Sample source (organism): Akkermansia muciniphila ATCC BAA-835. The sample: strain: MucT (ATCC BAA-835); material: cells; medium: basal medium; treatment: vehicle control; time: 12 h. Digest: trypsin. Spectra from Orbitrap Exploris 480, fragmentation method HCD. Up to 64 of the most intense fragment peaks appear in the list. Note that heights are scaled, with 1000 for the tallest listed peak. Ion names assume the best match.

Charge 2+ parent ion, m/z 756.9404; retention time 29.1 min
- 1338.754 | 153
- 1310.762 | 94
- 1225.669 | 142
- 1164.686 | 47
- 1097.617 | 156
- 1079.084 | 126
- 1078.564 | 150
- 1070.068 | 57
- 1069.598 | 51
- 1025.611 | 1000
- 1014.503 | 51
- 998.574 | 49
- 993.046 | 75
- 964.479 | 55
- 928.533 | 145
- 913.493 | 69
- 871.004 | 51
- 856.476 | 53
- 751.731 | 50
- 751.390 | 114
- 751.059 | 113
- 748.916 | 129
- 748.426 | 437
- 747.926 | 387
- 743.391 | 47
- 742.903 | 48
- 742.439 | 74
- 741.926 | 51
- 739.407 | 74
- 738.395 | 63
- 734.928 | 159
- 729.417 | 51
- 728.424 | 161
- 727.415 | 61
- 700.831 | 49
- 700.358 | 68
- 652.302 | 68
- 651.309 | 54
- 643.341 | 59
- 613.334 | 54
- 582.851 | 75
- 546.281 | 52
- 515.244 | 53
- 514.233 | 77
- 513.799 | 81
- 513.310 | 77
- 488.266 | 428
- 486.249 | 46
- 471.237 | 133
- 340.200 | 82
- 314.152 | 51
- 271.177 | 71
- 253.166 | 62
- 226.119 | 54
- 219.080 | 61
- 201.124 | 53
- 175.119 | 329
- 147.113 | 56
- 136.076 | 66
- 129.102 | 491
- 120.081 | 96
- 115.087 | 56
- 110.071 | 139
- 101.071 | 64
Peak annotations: 175.119 y1, 1025.611 y10, 513.310 y10^2+, 219.080 b2, 488.266 b4, 856.476 b8, 913.493 b9, 1097.617 b11, 1225.669 b12, 613.334 b12^2+, 1338.754 b13, 271.177 y2-NH3, 1164.686 y11-NH3, 582.851 y11-NH3^2+, 314.152 b3-H2O, 471.237 b4-NH3, 738.395 b7-NH3, 1310.762 a13, 747.926 precursor-H2O^2+, 748.426 precursor-NH3^2+, 201.124 internal SL, 101.071 imm Q
Proposed sequence: MSLRPGITGLAQIR
Confidence in the match: 99%
Close rivals: nothing close
Elemental formula: C65H117N21O18S
Mass error: +3.7 ppm
Explained intensity: 52%
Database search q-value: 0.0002
Protein: Sugar transferase (Amuc_2080, B2UPB8)
Protein positions: 150-163